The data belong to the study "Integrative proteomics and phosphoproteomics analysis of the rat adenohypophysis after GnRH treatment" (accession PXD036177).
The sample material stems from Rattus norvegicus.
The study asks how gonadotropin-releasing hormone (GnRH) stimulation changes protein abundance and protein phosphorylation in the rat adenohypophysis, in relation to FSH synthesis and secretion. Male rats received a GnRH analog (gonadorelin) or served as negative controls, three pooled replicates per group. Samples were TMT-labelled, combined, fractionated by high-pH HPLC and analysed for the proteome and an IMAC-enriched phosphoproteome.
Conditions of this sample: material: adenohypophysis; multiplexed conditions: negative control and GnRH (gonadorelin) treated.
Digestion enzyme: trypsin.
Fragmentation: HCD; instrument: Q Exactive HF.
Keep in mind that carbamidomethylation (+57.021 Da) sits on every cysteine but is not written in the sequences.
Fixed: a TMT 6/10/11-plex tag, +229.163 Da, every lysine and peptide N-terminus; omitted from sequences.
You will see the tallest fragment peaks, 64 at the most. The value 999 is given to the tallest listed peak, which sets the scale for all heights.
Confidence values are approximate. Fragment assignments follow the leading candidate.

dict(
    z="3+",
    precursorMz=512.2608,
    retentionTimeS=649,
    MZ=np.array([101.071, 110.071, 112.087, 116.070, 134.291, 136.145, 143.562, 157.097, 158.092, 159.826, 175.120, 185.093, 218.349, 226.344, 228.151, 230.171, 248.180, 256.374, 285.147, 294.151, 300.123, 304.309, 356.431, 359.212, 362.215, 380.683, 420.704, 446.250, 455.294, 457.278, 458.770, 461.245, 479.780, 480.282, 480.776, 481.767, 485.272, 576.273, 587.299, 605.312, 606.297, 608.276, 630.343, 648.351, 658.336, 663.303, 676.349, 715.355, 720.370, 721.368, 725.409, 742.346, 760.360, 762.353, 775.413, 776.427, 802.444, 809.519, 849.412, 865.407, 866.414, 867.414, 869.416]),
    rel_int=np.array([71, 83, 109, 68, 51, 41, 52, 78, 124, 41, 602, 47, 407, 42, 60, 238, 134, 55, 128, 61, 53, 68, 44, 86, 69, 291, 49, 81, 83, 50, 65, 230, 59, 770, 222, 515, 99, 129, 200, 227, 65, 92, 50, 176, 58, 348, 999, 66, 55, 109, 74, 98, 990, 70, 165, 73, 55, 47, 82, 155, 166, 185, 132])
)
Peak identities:
m/z 175.120: y1 +R
m/z 461.245: y4 +SQA
m/z 576.273: y5 +D
m/z 663.303: y6 +S
m/z 760.360: y7 +P
m/z 380.683: y7 2+
m/z 605.312: b4
m/z 676.349: b5 +A
m/z 775.413: b6 +V
m/z 158.092: y1-NH3
m/z 742.346: y7-H2O
m/z 587.299: b4-H2O
m/z 658.336: b5-H2O
m/z 648.351: a5
m/z 157.097: int. PS-CO
m/z 185.093: int. PS
m/z 101.071: Imm-Q
m/z 112.087: Imm-R-NH3
m/z 230.171: intact tag
Best match: SNSSAVPSDSQAR
Certainty: 0.99
Modifications: only the fixed ones
Theoretical neutral mass: 1533.7586 Da
Error: +1.3 ppm
Share of listed intensity explained: 51%
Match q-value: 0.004
Organism: Rattus norvegicus
Stretches of unproven order: S1-S4, S10-A12